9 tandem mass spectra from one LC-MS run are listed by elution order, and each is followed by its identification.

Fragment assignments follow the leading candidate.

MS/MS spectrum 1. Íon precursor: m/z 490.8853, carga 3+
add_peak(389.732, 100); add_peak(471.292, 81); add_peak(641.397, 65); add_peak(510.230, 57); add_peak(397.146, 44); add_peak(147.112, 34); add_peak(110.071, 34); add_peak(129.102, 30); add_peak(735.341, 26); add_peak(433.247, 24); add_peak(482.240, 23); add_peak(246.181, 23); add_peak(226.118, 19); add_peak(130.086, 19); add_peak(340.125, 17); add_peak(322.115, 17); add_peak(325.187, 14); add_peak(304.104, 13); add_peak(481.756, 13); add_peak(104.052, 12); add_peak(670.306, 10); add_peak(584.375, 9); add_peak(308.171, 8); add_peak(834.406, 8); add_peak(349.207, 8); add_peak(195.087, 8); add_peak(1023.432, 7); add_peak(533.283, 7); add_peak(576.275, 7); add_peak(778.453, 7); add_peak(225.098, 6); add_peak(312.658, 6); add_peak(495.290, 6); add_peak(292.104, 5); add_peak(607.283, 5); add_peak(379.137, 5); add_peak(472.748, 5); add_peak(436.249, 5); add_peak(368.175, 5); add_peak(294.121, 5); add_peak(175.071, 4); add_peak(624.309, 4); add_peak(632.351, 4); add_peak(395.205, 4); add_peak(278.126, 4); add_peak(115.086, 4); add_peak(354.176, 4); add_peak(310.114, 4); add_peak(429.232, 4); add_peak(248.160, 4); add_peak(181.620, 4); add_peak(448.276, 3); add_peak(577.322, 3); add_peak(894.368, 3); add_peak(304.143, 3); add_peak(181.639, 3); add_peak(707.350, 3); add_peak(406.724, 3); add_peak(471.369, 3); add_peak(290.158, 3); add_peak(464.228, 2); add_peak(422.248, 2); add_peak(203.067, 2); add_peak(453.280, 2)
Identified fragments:
| m/z | ion |
|---|---|
| 147.112 | y1 +K |
| 248.160 | y2 +T |
| 349.207 | y3 +T |
| 448.276 | y4 +V |
| 577.322 | y5 +E |
| 576.275 | y10(2+) |
| 670.306 | y12(2+) +GM |
| 129.102 | y1-H2O |
| 130.086 | y1-NH3 |
| 104.052 | imm(M) |
Possible sequences: {"MGMKEDSDEVTTK": 0.90}
PTMs: none | Precursor neutral mass: 1469.634 Da
Further peaks fit a co-eluting peptide: DSHGIPQVK/2 at m/z 490.76, with b2 203.067, y2 246.181, b3 340.125, b4 397.146, y4 471.292, b5 510.230, y5 584.375, b6 607.283, y6 641.397, b7 735.341, y7 778.453, b8 834.406

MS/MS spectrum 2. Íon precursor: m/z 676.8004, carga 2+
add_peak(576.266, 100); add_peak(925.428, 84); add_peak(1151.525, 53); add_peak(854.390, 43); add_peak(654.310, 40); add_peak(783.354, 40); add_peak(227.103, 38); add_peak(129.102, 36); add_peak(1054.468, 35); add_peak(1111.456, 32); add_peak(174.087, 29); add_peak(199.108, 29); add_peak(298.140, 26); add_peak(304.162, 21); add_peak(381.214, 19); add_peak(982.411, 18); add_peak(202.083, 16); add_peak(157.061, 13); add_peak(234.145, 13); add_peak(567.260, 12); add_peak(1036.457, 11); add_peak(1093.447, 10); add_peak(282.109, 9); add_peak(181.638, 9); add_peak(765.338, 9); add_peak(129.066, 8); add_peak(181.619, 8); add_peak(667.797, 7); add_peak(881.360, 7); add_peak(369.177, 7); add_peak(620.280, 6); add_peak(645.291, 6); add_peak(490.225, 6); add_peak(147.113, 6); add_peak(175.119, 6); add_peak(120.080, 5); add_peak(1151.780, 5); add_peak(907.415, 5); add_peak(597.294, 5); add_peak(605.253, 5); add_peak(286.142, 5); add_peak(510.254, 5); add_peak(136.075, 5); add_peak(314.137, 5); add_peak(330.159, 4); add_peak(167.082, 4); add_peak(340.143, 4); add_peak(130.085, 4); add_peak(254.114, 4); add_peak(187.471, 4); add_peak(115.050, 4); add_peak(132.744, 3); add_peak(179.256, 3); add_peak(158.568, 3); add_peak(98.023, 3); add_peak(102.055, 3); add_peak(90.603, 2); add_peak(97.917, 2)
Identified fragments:
| m/z | ion |
|---|---|
| 147.113 | y1 +K |
| 234.145 | y2 +S |
| 381.214 | y3 +F |
| 510.254 | y4 +E |
| 597.294 | y5 +S |
| 654.310 | y6 +G |
| 783.354 | y7 +E |
| 854.390 | y8 +A |
| 925.428 | y9 +A |
| 1054.468 | y10 +E |
| 1151.525 | y11 +P |
| 576.266 | y11(2+) |
| 202.083 | b2 +NS |
| 129.102 | y1-H2O |
| 130.085 | y1-NH3 |
| 765.338 | y7-H2O |
| 907.415 | y9-H2O |
| 1036.457 | y10-H2O |
| 567.260 | y11-H2O(2+) |
| 282.109 | b3-NH3 |
| 174.087 | a2 |
| 667.797 | parent-H2O(2+) |
| 199.108 | internal PE-CO |
| 227.103 | internal PE |
| 298.140 | internal PEA |
| 314.137 | internal SPE |
| 369.177 | internal PEAA |
| 102.055 | imm(E) |
| 120.080 | imm(F) |
Possible sequences: {"NSPEAAEGSEFSK": 0.99}
PTMs: none | Precursor neutral mass: 1351.586 Da

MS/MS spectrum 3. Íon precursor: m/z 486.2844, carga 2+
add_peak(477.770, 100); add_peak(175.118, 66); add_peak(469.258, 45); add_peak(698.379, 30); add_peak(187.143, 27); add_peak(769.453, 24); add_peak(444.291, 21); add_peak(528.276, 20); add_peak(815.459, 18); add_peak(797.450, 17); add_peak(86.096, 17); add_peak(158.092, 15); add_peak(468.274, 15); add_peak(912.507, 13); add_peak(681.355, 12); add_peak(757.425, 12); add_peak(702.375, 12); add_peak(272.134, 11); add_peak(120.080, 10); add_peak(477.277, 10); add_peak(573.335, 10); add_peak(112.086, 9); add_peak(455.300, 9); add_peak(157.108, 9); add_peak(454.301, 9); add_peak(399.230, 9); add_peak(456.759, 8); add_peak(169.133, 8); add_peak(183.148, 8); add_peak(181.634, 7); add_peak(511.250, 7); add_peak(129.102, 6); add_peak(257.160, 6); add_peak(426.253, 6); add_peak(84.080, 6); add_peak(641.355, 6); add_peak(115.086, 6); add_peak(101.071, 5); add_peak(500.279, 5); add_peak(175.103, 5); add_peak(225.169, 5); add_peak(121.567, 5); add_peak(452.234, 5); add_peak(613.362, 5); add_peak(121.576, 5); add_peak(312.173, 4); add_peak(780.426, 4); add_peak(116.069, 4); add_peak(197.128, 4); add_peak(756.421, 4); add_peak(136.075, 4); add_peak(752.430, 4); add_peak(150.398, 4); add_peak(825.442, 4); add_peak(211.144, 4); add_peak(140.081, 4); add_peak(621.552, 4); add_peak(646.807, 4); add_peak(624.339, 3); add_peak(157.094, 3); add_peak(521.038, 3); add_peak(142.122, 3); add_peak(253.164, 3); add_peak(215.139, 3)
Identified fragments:
| m/z | ion |
|---|---|
| 175.118 | y1 +R |
| 444.291 | y4 +LGV |
| 573.335 | y5 +E |
| 702.375 | y6 +E |
| 815.459 | y7 +L |
| 399.230 | b3 +RLE |
| 528.276 | b4 +E |
| 641.355 | b5 +L |
| 698.379 | b6 +G |
| 797.450 | b7 +V |
| 157.108 | y1-H2O |
| 158.092 | y1-NH3 |
| 257.160 | y2-NH3 |
| 253.164 | b2-NH3 |
| 511.250 | b4-NH3 |
| 624.339 | b5-NH3 |
| 681.355 | b6-NH3 |
| 780.426 | b7-NH3 |
| 500.279 | a4 |
| 613.362 | a5 |
| 769.453 | a7 |
| 477.277 | parent-H2O(2+) |
| 477.770 | parent-NH3(2+) |
| 86.096 | imm(L/I) |
| 112.086 | imm(R-NH3) |
Possible sequences: {"RLEELGVR": 0.99}
PTMs: none | Precursor neutral mass: 970.554 Da

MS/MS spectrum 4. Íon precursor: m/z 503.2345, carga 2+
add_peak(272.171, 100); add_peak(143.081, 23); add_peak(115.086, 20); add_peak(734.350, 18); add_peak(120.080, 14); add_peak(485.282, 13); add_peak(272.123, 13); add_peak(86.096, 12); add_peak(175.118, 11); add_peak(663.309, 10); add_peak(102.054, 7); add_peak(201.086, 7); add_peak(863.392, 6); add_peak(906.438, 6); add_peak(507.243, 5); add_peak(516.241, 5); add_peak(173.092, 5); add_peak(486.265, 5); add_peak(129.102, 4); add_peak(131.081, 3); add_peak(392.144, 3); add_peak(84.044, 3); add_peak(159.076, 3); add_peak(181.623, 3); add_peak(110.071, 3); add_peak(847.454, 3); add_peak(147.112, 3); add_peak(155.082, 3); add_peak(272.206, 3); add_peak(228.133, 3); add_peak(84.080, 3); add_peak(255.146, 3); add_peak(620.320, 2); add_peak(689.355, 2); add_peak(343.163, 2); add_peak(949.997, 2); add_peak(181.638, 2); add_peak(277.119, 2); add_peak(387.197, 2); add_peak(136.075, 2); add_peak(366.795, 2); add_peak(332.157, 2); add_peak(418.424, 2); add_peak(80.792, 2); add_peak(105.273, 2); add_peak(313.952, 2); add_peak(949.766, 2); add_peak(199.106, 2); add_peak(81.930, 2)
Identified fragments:
| m/z | ion |
|---|---|
| 175.118 | y1 +R |
| 272.171 | y2 +P |
| 387.197 | y3 +D |
| 516.241 | y4 +E |
| 663.309 | y5 +F |
| 332.157 | y5(2+) |
| 734.350 | y6 +A |
| 863.392 | y7 +E |
| 143.081 | b2 +AA |
| 272.123 | b3 +E |
| 343.163 | b4 +A |
| 255.146 | y2-NH3 |
| 115.086 | a2 |
| 173.092 | internal AE-CO |
| 201.086 | internal AE |
| 277.119 | internal FE |
| 392.144 | internal FED |
| 84.044 | imm(E-H2O) |
| 102.054 | imm(E) |
| 120.080 | imm(F) |
Possible sequences: {"AAEAFEDPR": 0.99}
PTMs: none | Precursor neutral mass: 1004.454 Da

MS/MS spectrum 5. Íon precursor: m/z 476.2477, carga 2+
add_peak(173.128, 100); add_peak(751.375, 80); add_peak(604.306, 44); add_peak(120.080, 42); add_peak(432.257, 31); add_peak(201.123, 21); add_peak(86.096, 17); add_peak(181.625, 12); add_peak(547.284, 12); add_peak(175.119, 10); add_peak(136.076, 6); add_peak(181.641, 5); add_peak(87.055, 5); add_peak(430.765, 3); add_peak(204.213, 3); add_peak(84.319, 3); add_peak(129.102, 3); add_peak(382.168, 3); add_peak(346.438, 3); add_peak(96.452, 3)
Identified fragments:
| m/z | ion |
|---|---|
| 175.119 | y1 +R |
| 432.257 | y4 +SAV |
| 547.284 | y5 +D |
| 604.306 | y6 +G |
| 751.375 | y7 +F |
| 201.123 | b2 +SL |
| 173.128 | a2 |
| 86.096 | imm(L/I) |
| 120.080 | imm(F) |
Possible sequences: {"SLFGDSAVR": 0.99}
PTMs: none | Precursor neutral mass: 950.481 Da

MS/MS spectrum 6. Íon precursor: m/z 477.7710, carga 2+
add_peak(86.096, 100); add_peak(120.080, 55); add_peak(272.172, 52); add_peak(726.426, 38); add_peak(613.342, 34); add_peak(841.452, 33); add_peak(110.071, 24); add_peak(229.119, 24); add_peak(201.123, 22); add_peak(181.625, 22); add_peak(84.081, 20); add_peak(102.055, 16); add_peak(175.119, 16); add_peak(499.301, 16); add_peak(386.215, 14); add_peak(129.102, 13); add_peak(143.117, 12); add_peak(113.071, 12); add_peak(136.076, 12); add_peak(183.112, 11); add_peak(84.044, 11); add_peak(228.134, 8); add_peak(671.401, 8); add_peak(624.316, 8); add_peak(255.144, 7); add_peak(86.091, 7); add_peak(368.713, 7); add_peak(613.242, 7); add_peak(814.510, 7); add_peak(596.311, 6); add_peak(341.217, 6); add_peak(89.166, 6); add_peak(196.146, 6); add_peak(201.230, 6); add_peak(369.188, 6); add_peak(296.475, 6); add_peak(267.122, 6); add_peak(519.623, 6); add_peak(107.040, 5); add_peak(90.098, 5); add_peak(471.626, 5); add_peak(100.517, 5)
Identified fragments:
| m/z | ion |
|---|---|
| 175.119 | y1 +R |
| 272.172 | y2 +P |
| 386.215 | y3 +N |
| 499.301 | y4 +I |
| 613.342 | y5 +N |
| 726.426 | y6 +I |
| 841.452 | y7 +D |
| 229.119 | b2 +ID |
| 255.144 | y2-NH3 |
| 369.188 | y3-NH3 |
| 596.311 | y5-NH3 |
| 201.123 | a2 |
| 228.134 | internal IN |
| 341.217 | internal INI |
| 86.096 | imm(L/I) |
Possible sequences: {"IDININPR": 0.99}
PTMs: none | Precursor neutral mass: 953.527 Da

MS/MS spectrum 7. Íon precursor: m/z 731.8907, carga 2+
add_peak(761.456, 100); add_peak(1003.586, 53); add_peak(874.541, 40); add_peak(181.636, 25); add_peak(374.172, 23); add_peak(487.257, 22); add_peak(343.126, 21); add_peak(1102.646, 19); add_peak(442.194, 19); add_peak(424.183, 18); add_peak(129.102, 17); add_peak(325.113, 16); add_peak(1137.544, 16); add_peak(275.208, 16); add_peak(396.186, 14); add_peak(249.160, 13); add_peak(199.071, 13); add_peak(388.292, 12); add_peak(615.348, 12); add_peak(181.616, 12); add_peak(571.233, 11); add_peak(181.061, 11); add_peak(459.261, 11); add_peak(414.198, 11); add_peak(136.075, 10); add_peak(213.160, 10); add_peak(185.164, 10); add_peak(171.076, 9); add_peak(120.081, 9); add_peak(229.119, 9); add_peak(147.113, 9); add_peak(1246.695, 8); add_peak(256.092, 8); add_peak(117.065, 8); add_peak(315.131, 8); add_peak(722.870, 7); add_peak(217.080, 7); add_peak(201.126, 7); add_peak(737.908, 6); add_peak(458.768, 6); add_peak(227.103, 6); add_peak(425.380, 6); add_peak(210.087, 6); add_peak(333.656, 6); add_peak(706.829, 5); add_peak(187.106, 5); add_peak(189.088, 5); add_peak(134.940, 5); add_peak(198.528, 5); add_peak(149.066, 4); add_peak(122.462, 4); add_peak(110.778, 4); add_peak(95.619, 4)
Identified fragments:
| m/z | ion |
|---|---|
| 147.113 | y1 +K |
| 275.208 | y2 +K |
| 388.292 | y3 +L |
| 761.456 | y6 +PEF |
| 874.541 | y7 +I |
| 1003.586 | y8 +E |
| 1102.646 | y9 +V |
| 1246.695 | y11 +GS |
| 217.080 | b2 +ES |
| 129.102 | y1-H2O |
| 615.348 | y11-NH3(2+) |
| 199.071 | b2-H2O |
| 256.092 | b3-H2O |
| 343.126 | b4-H2O |
| 442.194 | b5-H2O |
| 571.233 | b6-H2O |
| 189.088 | a2 |
| 187.106 | internal SV |
| 227.103 | internal PE |
| 229.119 | internal VE |
| 374.172 | internal PEF |
| 487.257 | internal IPEF |
| 120.081 | imm(F) |
Possible sequences: {"ESGSVEIPEFLKK": 0.99}
PTMs: none | Precursor neutral mass: 1461.767 Da

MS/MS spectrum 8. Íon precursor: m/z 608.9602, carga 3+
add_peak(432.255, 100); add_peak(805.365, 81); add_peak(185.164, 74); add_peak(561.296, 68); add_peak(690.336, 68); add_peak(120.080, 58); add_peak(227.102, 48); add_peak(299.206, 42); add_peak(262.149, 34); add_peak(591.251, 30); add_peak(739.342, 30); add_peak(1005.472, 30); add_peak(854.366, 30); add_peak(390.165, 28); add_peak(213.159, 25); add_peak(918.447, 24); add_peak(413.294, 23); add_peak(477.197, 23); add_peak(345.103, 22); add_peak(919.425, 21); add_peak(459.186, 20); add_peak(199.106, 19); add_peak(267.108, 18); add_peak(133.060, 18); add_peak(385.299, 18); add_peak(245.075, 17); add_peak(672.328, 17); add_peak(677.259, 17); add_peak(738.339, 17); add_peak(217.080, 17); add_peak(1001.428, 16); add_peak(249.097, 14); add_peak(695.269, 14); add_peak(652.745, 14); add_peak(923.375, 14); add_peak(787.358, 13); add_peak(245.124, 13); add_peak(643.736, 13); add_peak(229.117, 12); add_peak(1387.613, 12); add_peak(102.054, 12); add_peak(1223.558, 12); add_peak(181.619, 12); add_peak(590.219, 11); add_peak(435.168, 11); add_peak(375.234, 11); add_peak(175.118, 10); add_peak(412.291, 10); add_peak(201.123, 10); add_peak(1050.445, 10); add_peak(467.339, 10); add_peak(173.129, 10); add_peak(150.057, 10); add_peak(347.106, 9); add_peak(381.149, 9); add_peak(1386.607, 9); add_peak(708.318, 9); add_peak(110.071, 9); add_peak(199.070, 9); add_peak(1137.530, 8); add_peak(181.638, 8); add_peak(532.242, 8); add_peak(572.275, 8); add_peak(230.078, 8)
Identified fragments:
| m/z | ion |
|---|---|
| 175.118 | y1 +R |
| 262.149 | y2 +S |
| 375.234 | y3 +I |
| 432.255 | y4 +G |
| 561.296 | y5 +E |
| 690.336 | y6 +E |
| 805.365 | y7 +D |
| 918.447 | y8 +L |
| 1005.472 | y9 +S |
| 1223.558 | y11 +SM |
| 1386.607 | y12 +Y |
| 213.159 | b2 +LV |
| 245.124 | y2-NH3 |
| 672.328 | y6-H2O |
| 787.358 | y7-H2O |
| 185.164 | a2 |
| 173.129 | internal SL-CO |
| 199.106 | internal PE-CO |
| 201.123 | internal SL |
| 217.080 | internal DE-CO |
| 227.102 | internal PE |
| 229.117 | internal LD |
| 245.075 | internal DE |
| 390.165 | internal PEY |
| 477.197 | internal PEYS |
| 695.269 | internal PEYSMS |
| 102.054 | imm(E) |
| 1387.613 | y12 iso1 |
Possible sequences: {"LVPEYSMSLDEEGISR": 0.99}
PTMs: none | Precursor neutral mass: 1823.859 Da

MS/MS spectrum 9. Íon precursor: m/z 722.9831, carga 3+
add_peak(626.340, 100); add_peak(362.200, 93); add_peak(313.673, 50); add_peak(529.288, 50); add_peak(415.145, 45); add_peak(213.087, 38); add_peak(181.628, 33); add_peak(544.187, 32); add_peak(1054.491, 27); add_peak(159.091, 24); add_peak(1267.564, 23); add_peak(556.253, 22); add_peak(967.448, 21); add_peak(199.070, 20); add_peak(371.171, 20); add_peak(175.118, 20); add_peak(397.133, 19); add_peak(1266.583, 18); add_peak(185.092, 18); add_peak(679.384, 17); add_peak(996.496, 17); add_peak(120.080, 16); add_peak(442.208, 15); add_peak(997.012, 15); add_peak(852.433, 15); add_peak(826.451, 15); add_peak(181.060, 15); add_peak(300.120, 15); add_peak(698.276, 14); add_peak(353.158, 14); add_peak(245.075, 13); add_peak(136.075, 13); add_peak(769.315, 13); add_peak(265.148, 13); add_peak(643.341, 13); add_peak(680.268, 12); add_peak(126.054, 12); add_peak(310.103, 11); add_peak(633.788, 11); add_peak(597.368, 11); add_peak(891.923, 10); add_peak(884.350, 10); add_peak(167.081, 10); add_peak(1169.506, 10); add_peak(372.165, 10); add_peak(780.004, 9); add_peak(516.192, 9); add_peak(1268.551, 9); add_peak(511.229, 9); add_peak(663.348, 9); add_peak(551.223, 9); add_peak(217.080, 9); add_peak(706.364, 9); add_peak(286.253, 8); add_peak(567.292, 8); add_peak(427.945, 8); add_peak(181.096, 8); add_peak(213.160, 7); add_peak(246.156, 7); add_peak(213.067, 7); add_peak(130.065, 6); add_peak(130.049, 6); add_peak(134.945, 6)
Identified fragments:
| m/z | ion |
|---|---|
| 175.118 | y1 +R |
| 246.156 | y2 +A |
| 529.288 | y4 +PW |
| 265.148 | y4(2+) |
| 626.340 | y5 +P |
| 313.673 | y5(2+) |
| 362.200 | y6(2+) +P |
| 852.433 | y7 +E |
| 967.448 | y8 +D |
| 1054.491 | y9 +S |
| 1169.506 | y10 +D |
| 1266.583 | y11 +P |
| 633.788 | y11(2+) |
| 217.080 | b2 +ES |
| 706.364 | y6-NH3 |
| 199.070 | b2-H2O |
| 698.276 | b6-H2O |
| 769.315 | b7-H2O |
| 884.350 | b8-NH3 |
| 167.081 | internal PS-H2O |
| 185.092 | internal PS |
| 213.087 | internal PD |
| 245.075 | internal DE |
| 300.120 | internal PDS |
| 353.158 | internal PSW-H2O |
| 371.171 | internal PSW |
| 372.165 | internal WAN |
| 415.145 | internal PDSD |
| 442.208 | internal PSWA |
| 544.187 | internal PDSDE |
| 556.253 | internal PSWAN |
| 159.091 | imm(W) |
Possible sequences: {"ESEPSWANPDSDEPPPWAR": 0.99}
PTMs: none | Precursor neutral mass: 2165.927 Da

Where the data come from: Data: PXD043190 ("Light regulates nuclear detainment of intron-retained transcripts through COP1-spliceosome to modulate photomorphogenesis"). Sampled organism(s): Arabidopsis thaliana. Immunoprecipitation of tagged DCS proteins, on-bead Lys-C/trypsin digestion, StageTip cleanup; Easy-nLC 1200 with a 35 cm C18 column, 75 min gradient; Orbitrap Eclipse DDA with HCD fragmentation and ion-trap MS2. Conditions of this sample: genotype: DCS2 overexpression (YFP tag); treatment: immunoprecipitation bait DCS2 (YFP tag). Digestion was done with trypsin. Note that fragmentation was by HCD.